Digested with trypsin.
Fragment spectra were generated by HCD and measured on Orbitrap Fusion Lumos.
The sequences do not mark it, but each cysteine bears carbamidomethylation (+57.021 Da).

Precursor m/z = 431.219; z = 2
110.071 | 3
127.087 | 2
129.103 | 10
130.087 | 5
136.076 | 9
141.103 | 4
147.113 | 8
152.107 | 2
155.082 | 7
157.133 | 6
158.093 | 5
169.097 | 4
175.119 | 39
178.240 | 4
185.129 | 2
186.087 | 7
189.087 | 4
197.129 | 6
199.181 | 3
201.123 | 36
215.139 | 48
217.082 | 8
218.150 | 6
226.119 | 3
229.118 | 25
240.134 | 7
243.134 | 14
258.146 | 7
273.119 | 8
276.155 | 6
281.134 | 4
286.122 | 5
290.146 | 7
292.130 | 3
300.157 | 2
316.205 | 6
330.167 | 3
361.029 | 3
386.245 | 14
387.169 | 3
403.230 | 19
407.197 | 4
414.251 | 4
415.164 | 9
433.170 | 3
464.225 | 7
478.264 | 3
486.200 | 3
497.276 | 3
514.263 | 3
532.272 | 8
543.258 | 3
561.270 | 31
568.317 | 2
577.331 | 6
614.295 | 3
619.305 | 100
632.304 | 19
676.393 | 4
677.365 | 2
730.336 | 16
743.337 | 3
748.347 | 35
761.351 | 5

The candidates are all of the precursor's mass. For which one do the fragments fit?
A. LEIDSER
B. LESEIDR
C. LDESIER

Candidate B. Tally of matched b and y ions: 4 for A, 8 for B and 3 for C.

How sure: 0.99
Matched peaks: [(175.119, "y1"), (290.146, "y2"), (403.230, "y3"), (532.272, "y4"), (619.305, "y5"), (748.347, "y6"), (243.134, "b2"), (330.167, "b3"), (158.093, "y1-NH3"), (273.119, "y2-NH3"), (514.263, "y4-H2O"), (730.336, "y6-H2O"), (215.139, "a2"), (189.087, "int ES-CO"), (201.123, "int ID-CO"), (217.082, "int ES"), (229.118, "int ID")]